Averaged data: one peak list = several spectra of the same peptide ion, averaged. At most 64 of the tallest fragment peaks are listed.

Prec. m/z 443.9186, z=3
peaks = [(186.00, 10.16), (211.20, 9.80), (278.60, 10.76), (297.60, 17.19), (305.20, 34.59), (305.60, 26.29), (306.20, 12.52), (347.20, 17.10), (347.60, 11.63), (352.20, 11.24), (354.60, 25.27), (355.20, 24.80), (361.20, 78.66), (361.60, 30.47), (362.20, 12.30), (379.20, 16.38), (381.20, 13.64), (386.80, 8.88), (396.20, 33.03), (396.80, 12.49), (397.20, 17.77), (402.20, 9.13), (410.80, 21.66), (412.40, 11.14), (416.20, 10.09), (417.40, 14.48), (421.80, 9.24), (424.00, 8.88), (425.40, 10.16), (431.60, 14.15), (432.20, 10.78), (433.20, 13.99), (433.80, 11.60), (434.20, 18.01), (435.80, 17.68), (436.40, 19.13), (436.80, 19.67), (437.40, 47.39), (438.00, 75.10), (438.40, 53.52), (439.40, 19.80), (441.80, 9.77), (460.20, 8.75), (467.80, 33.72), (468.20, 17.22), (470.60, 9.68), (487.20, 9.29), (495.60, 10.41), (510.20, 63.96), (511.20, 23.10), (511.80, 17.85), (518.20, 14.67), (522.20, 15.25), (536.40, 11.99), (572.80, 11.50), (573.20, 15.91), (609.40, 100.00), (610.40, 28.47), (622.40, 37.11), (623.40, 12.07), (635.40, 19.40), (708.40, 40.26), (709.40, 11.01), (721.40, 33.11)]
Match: GKPIPEVVEAYK (confident, 99%)
PTMs: none
Share of listed intensity explained: 48%
Cleavages seen: 6 of 11
Peak labels: 305.20 -> y5^2, 354.60 -> y6^2, 361.20 -> b7^2, 379.20 -> b4-NH3, 381.20 -> y3, 396.20 -> b4, 438.00 -> precursor-H2O^3, 467.80 -> y8^2, 510.20 -> y4, 511.20 -> y4 iso1, 572.80 -> y10^2, 609.40 -> y5, 610.40 -> y5 iso1, 622.40 -> b6, 623.40 -> b6 iso1, 708.40 -> y6, 709.40 -> y6 iso1, 721.40 -> b7

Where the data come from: Species of origin: Danio rerio. Fragmentation: CID. Fragment m/z values are accurate only to about 0.5.